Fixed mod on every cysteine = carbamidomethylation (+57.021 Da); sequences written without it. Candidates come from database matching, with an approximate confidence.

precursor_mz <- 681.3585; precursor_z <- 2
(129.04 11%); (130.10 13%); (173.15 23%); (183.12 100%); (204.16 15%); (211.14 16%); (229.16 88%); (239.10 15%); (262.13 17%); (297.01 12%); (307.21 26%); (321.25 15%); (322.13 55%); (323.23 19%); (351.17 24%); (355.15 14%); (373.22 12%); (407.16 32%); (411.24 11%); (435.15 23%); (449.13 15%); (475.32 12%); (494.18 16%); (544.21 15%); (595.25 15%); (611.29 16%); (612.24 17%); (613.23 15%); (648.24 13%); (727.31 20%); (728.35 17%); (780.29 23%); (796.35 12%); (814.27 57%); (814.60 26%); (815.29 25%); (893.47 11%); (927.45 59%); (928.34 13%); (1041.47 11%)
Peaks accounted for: 204.16 (y2); 351.17 (y3); 612.24 (y5); 727.31 (y6); 814.27 (y7); 927.45 (y8); 322.13 (b3); 435.15 (b4); 129.04 (y1-H2O); 130.10 (y1-NH3); 595.25 (y5-NH3); 796.35 (y7-H2O); 928.34 (y8 13C)
First choice: (pyro)-QLPIISDFNFGK, 0.99
PTMs: cyclisation to pyroglutamate on the N-terminus
Cleavages seen: 7 of 11
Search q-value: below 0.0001
Protein match: Dynamin N-terminal domain-containing protein (Tery_4018, Q10XI8)
Position in protein: 784-795
Taxon: Trichodesmium erythraeum
Residues whose order the peaks leave open: Q1-P3, F8-N9, G11-K12

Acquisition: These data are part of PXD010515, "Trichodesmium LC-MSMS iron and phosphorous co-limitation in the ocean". Sample organism: Trichodesmium erythraeum IMS101. Experimental condition: strain: IMS101. Digestion enzyme: trypsin. MS instrument: Orbitrap Fusion. MS2 resolution: low (0.5 m/z tolerance).